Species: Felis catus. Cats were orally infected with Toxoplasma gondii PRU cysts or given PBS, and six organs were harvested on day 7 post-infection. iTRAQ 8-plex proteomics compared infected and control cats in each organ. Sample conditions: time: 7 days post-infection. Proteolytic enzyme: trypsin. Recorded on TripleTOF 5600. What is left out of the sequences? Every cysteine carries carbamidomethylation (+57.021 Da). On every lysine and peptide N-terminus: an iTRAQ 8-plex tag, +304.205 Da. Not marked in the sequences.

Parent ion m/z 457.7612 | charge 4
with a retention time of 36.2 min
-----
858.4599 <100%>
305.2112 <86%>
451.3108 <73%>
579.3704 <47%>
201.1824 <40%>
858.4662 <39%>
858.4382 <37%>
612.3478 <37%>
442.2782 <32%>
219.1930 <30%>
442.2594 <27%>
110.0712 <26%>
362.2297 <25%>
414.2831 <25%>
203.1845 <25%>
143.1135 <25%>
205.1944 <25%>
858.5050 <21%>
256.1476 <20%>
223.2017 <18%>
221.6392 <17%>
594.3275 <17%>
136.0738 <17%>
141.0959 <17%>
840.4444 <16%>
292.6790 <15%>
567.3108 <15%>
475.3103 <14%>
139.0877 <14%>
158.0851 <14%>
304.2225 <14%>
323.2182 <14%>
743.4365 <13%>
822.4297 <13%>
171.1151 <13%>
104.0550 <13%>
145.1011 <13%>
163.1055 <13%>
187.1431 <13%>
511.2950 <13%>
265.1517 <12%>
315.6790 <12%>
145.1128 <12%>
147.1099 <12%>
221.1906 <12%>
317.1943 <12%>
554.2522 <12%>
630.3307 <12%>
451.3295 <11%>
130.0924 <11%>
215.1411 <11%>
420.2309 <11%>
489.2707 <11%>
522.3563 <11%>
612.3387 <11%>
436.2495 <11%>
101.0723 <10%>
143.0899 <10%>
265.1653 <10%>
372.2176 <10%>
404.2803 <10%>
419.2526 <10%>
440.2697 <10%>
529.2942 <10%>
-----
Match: HSTLDFMLGAK [0.99]
Formula: C68[13C]14H134N20[15N]2O22S
Precursor mass error: -0.9 ppm
Intensity explained: 42%
Bond coverage: 8 of 10
Protein match: PABS domain-containing protein (SMS, A0ABI7VXD0)
Position in protein: 117-127
Precursor neutral mass: 1827.016 Da
Residues the ladder does not order: F6-L8
Fragment annotation:
M immonium: 104.0550
H immonium: 110.0712
b1²⁺: 221.6392
b2-H2O²⁺: 256.1476
b2²⁺: 265.1517
intact tag: 305.2112
b3²⁺: 315.6790
b4²⁺: 372.2176
a1: 414.2831
b1: 442.2782
y1: 451.3108
b2-H2O: 511.2950
y2: 522.3563
b2: 529.2942
y3: 579.3704
b3-H2O: 612.3387
b4: 743.4365
b5-H2O: 840.4444
b5: 858.4599